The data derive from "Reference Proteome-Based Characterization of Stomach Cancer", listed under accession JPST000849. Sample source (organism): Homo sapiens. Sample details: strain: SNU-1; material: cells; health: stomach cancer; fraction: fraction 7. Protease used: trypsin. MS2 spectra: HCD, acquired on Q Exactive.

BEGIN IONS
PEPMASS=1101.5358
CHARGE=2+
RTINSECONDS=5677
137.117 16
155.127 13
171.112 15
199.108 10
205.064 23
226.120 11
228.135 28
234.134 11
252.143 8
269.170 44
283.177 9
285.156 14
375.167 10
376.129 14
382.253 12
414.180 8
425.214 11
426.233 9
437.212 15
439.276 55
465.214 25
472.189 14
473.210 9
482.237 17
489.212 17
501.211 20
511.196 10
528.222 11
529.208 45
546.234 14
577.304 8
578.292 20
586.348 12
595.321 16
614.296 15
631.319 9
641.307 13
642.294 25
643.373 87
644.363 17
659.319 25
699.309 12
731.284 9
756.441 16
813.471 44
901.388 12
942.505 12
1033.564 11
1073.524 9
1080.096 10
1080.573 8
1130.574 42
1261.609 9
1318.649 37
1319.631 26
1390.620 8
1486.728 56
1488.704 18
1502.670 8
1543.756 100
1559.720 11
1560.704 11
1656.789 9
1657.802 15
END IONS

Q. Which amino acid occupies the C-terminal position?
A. Lysine, written K.

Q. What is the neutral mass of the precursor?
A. (m/z − 1.00728) × 2 = 2201.057 Da.

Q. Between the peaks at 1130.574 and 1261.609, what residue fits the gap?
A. The interval measures 131.035 and matches methionine (M), residue mass 131.040.

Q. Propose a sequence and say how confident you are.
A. GIGM[+15.9949]GNIGPAGMGMEGIGFGINK[+8.0142] (near certain)

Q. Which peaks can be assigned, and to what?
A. 137.117 y1-H2O, 155.127 y1, 171.112 b2, 205.064 int. GM[+15.9949], 226.120 int. GPA, 228.135 b3, 252.143 y2-NH3, 269.170 y2, 285.156 int. GNI, 375.167 b4, 376.129 int. GM[+15.9949]GN, 382.253 y3, 414.180 b5-H2O, 439.276 y4, 482.237 b6-CH4SO, 528.222 b6-H2O, 529.208 b6-NH3, 546.234 b6, 586.348 y5, 595.321 b7-CH4SO, 631.319 y12 2+, 641.307 b7-H2O, 642.294 b7-NH3, 643.373 y6, 659.319 b7, 699.309 b8-NH3, 756.441 y7, 813.471 y8, 942.505 y9, 1130.574 y11, 1261.609 y12, 1318.649 y13, 1486.728 y15, 1543.756 y16, 1559.720 b17

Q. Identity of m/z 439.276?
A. The peak at m/z 439.276 is y4: the last 4 residues (GINK), charge 1+.

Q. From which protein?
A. Heterogeneous nuclear ribonucleoprotein M (HNRNPM, P52272), residues 323 to 345.

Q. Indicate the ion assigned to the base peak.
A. That peak, m/z 1543.756, is y16: the last 16 residues (GPAGMGMEGIGFGINK), charge 1+.

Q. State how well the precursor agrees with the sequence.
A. +2.2 ppm, based on a calculated m/z of 1101.5334.